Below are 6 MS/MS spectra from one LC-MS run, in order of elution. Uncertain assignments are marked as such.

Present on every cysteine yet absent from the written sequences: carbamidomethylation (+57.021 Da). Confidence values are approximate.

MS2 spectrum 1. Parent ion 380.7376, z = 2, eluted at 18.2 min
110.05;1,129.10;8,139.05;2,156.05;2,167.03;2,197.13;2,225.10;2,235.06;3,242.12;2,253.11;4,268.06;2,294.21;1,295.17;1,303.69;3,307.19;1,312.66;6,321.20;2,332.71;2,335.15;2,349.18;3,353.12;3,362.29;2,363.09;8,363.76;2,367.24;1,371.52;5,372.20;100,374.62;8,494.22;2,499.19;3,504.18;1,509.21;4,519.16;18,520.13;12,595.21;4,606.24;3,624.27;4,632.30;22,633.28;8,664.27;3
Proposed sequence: KLGSTVR
Assignment confidence: likely
Other contenders: n/a
Fragment annotation: {"225.10": "b2-NH3+", "372.20": "prec-H2O++", "519.16": "y5+", "632.30": "y6+", "633.28": "y6+ M+1"}

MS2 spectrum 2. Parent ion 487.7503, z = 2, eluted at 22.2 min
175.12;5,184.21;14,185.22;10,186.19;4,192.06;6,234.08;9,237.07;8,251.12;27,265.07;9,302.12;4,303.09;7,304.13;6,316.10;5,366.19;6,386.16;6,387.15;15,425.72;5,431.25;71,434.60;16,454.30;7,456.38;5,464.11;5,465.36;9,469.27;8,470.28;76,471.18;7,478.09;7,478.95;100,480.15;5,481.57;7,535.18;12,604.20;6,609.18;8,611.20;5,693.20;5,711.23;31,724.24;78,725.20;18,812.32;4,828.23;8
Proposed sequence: LHDEVYAK
Assignment confidence: confident
Other contenders: n/a
Fragment annotation: {"251.12": "b2+", "366.19": "b3+", "431.25": "y7++", "478.95": "prec-H2O++", "609.18": "y5+", "724.24": "y6+", "725.20": "y6+ M+1", "828.23": "b7+"}

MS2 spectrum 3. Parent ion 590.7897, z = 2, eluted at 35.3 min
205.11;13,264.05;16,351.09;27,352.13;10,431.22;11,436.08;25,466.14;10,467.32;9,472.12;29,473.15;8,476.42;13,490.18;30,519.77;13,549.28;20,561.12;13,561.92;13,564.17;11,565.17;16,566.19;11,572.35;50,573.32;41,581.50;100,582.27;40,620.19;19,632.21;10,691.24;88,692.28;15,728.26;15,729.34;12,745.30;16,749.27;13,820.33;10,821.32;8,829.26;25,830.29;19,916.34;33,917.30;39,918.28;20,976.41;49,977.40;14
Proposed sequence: AAM(+15.99)TVAALCEK
Assignment confidence: confident
Other contenders: n/a
Fragment annotation: {"436.08": "y3+", "472.12": "b5-H2O+", "473.15": "b5-H2O+ M+1", "490.18": "b5+", "519.77": "y9++", "549.28": "y4+", "561.12": "b6+", "581.50": "prec-H2O++", "620.19": "y5+", "632.21": "b7+", "691.24": "y6+", "692.28": "y6+ M+1", "745.30": "b8+"}

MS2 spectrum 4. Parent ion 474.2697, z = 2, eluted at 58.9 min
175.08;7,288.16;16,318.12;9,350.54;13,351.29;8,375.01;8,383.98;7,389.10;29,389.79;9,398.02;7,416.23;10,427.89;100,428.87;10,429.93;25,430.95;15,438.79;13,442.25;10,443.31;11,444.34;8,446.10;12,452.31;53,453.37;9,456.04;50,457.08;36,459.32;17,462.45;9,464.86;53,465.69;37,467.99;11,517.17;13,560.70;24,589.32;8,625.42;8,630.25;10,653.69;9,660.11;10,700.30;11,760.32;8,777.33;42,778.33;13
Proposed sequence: AVFIDNIR
Assignment confidence: confident
Other contenders: n/a
Fragment annotation: {"175.08": "y1+", "288.16": "y2+", "318.12": "b3+", "389.10": "y6++", "438.79": "y7++", "464.86": "prec-H2O++", "517.17": "y4+", "630.25": "y5+", "660.11": "b6+", "760.32": "y6-NH3+", "777.33": "y6+", "778.33": "y6+ M+1"}

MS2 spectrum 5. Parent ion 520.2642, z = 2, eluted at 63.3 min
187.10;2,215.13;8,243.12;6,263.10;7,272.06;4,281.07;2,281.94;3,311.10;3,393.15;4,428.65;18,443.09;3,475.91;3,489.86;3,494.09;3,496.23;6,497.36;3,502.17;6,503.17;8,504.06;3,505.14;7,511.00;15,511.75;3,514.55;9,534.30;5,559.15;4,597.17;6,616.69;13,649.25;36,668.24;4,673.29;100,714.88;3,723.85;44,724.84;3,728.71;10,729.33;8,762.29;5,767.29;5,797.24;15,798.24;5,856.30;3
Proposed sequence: LEEAGFAFR
Assignment confidence: probable
Other contenders: n/a
Fragment annotation: {"215.13": "a2+", "243.12": "b2+", "393.15": "y3+", "443.09": "b4+", "511.00": "prec-H2O++", "597.17": "y5+", "668.24": "y6+", "797.24": "y7+", "798.24": "y7+ M+1"}

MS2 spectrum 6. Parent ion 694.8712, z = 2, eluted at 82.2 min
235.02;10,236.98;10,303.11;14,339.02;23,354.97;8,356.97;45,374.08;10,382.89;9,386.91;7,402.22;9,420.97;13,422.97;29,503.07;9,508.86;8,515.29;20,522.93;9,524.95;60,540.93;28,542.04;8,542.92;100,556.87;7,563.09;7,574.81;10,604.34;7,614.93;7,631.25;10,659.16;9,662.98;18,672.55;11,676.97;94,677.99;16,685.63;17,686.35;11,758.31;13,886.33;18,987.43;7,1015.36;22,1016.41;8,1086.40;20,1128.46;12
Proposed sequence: M(+15.99)LLEQGWLVGAR
Assignment confidence: confident
Other contenders: n/a
Fragment annotation: {"303.11": "y3+", "374.08": "b3+", "402.22": "y4+", "503.07": "b4+", "515.29": "y5+", "631.25": "b5+", "685.63": "prec-H2O++", "758.31": "y7+", "886.33": "y8+", "987.43": "b8+", "1015.36": "y9+", "1016.41": "y9+ M+1", "1086.40": "b9+", "1128.46": "y10+"}

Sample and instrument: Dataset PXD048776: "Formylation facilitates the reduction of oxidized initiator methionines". Sample organism: Escherichia coli. The sample: method: C18 nanoLC, Orbitrap Fusion Lumos, positive mode, DDA CID. The digesting enzyme was trypsin. Fragmentation was carried out by CID. Low-resolution MS/MS; allow 0.5 m/z on fragment masses.